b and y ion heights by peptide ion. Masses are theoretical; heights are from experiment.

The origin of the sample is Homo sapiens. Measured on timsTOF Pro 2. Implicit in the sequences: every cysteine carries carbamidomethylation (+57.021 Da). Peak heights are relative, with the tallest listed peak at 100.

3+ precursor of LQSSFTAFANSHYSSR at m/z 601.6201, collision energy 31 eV
242.15 ... 27 [b2]
262.15 ... 39 [y2]
329.18 ... 23 [b3]
368.67 ... 35 [y6^2+]
416.21 ... 12 [b4]
512.25 ... 19 [y4]
534.75 ... 31 [y9^2+]
570.27 ... 100 [y10^2+]
620.79 ... 49 [y11^2+]
649.31 ... 38 [y5]
694.32 ... 40 [y12^2+]
736.34 ... 32 [y6]
771.35 ... 40 [b14^2+]
781.36 ... 30 [y14^2+]
850.38 ... 22 [y7]
921.42 ... 26 [y8]
1068.49 ... 4 [y9]
1139.52 ... 22 [y10]
1240.57 ... 23 [y11]

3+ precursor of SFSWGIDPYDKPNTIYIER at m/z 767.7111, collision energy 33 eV
322.14 ... 20 [b3]
417.25 ... 13 [y3]
508.22 ... 18 [b4]
565.24 ... 23 [b5]
567.32 ... 20 [y9^2+]
580.31 ... 38 [y4]
624.83 ... 16 [y10^2+]
678.32 ... 6 [b6]
693.39 ... 3 [y5]
697.32 ... 2 [b12^2+]
706.36 ... 14 [y11^2+]
754.89 ... 95 [y12^2+]
793.35 ... 11 [b7]
794.44 ... 11 [y6]
804.87 ... 13 [b14^2+]
812.40 ... 75 [y13^2+]
868.95 ... 23 [y14^2+]
897.46 ... 100 [y15^2+]
908.48 ... 11 [y7]
990.50 ... 38 [y16^2+]
1005.54 ... 40 [y8]
1034.01 ... 40 [y17^2+]
1053.47 ... 14 [b9]
1133.63 ... 11 [y9]
1248.66 ... 6 [y10]
1507.69 ... 12 [b13]
1508.77 ... 15 [y12]
1623.80 ... 12 [y13]

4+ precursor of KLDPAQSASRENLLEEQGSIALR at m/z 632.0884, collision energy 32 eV
288.20 ... 12 [y2]
357.21 ... 22 [b3]
359.24 ... 12 [y3]
372.72 ... 15 [y7^2+]
454.27 ... 3 [b4]
472.32 ... 6 [y4]
525.30 ... 15 [b5]
559.36 ... 17 [y5]
616.38 ... 100 [y6]
649.33 ... 23 [b12^2+]
653.36 ... 17 [b6]
705.87 ... 67 [b13^2+]
740.39 ... 7 [b7]
744.44 ... 19 [y7]
762.41 ... 18 [b14^2+]
826.93 ... 20 [b15^2+]
857.96 ... 15 [y15^2+]
873.48 ... 16 [y8]
891.46 ... 13 [b16^2+]
893.48 ... 1 [y16^2+]
955.48 ... 9 [b17^2+]
984.00 ... 11 [b18^2+]
1001.02 ... 9 [y18^2+]
1002.52 ... 13 [y9]
1084.05 ... 5 [b20^2+]
1142.58 ... 14 [y21^2+]
1297.65 ... 7 [b12]

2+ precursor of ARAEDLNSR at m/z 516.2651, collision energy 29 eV
376.19 ... 86 [y3]
428.23 ... 74 [b4]
489.28 ... 89 [y4]
543.25 ... 62 [b5]
604.30 ... 92 [y5]
656.34 ... 86 [b6]
733.35 ... 100 [y6]
770.38 ... 76 [b7]
804.38 ... 80 [y7]
857.41 ... 63 [b8]

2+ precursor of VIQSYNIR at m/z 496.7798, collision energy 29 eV
288.20 ... 10 [y2]
341.22 ... 8 [b3]
402.25 ... 9 [y3]
428.25 ... 9 [b4]
565.31 ... 23 [y4]
652.34 ... 100 [y5]
780.40 ... 94 [y6]
893.48 ... 20 [y7]

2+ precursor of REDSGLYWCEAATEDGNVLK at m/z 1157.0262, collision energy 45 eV
401.18 ... 100 [b3]
645.36 ... 78 [y6]
658.32 ... 39 [b6]
821.38 ... 55 [b7]
946.48 ... 49 [y9]
1007.46 ... 30 [b8]

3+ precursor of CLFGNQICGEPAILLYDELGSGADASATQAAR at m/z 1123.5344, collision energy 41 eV
317.19 ... 35 [y3]
421.19 ... 50 [b3]
445.25 ... 17 [y4]
546.30 ... 100 [y5]
617.34 ... 32 [y6]
704.37 ... 32 [y7]
720.31 ... 24 [b6]
775.41 ... 53 [y8]
833.40 ... 70 [b7]
890.43 ... 48 [y9]
961.47 ... 20 [y10]
993.43 ... 26 [b8]
1018.49 ... 37 [y11]
1050.45 ... 13 [b9]
1095.56 ... 47 [y22^2+]
1105.52 ... 13 [y12]
1162.54 ... 55 [y13]
1179.49 ... 23 [b10]
1275.63 ... 19 [y14]
1347.58 ... 29 [b12]
1404.67 ... 22 [y15]
1446.20 ... 33 [y28^2+]
1460.67 ... 20 [b13]
1519.70 ... 16 [y16]
1682.76 ... 35 [y17]

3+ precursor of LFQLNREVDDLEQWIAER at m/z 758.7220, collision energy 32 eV
375.20 ... 19 [y3]
389.22 ... 42 [b3]
401.71 ... 47 [y6^2+]
451.25 ... 36 [b7^2+]
488.28 ... 69 [y4]
502.30 ... 22 [b4]
558.30 ... 44 [b9^2+]
615.81 ... 100 [b10^2+]
672.35 ... 24 [b11^2+]
674.36 ... 49 [y5]
736.87 ... 13 [b12^2+]
751.86 ... 32 [y12^2+]
800.90 ... 36 [b13^2+]
802.42 ... 99 [y6]
829.91 ... 14 [y13^2+]
886.93 ... 19 [y14^2+]
893.94 ... 30 [b14^2+]
901.49 ... 35 [b7]
931.46 ... 31 [y7]
943.47 ... 31 [y15^2+]
1000.56 ... 34 [b8]
1007.50 ... 35 [y16^2+]
1081.04 ... 44 [y17^2+]
1115.58 ... 9 [b9]
1159.57 ... 25 [y9]
1230.61 ... 19 [b10]
1274.60 ... 5 [y10]
1343.70 ... 21 [b11]

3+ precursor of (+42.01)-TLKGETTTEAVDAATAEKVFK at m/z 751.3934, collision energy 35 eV
294.18 ... 68 [y2]
385.24 ... 56 [b3]
393.25 ... 44 [y3]
442.27 ... 26 [b4]
447.26 ... 65 [y8^2+]
502.25 ... 42 [b9^2+]
521.34 ... 59 [y4]
537.77 ... 51 [b10^2+]
571.31 ... 20 [b5]
587.30 ... 42 [b11^2+]
650.39 ... 84 [y5]
672.36 ... 91 [b6]
680.34 ... 100 [b13^2+]
721.42 ... 50 [y6]
740.39 ... 50 [y14^2+]
766.38 ... 46 [b15^2+]
773.40 ... 29 [b7]
790.91 ... 53 [y15^2+]
822.47 ... 27 [y7]
841.44 ... 45 [y16^2+]
874.45 ... 34 [b8]
893.51 ... 24 [y8]
905.96 ... 38 [y17^2+]
934.47 ... 96 [y18^2+]
964.55 ... 63 [y9]
1003.49 ... 61 [b9]
1074.53 ... 15 [b10]
1079.57 ... 36 [y10]
1178.64 ... 31 [y11]
1249.68 ... 22 [y12]
1479.77 ... 26 [y14]

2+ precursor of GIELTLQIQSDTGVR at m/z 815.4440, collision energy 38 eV
413.24 ... 18 [b4]
432.26 ... 93 [y4]
634.32 ... 100 [y6]
762.37 ... 70 [y7]
868.51 ... 37 [b8]
875.46 ... 42 [y8]
1003.52 ... 63 [y9]
1217.65 ... 75 [y11]

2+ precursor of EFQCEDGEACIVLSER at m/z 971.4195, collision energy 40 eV
277.12 ... 10 [b2]
304.16 ... 25 [y2]
391.19 ... 83 [y3]
405.18 ... 34 [b3]
504.28 ... 92 [y4]
565.21 ... 15 [b4]
603.35 ... 100 [y5]
694.25 ... 28 [b5]
716.43 ... 21 [y6]
809.28 ... 24 [b6]
866.30 ... 16 [b7]
876.46 ... 49 [y7]
947.50 ... 48 [y8]
995.34 ... 27 [b8]
1066.38 ... 14 [b9]
1076.54 ... 16 [y9]
1133.56 ... 32 [y10]
1226.41 ... 6 [b10]
1248.59 ... 8 [y11]
1339.49 ... 12 [b11]
1377.63 ... 11 [y12]
1438.56 ... 7 [b12]
1537.66 ... 15 [y13]
1551.65 ... 9 [b13]
1638.68 ... 1 [b14]
1665.72 ... 3 [y14]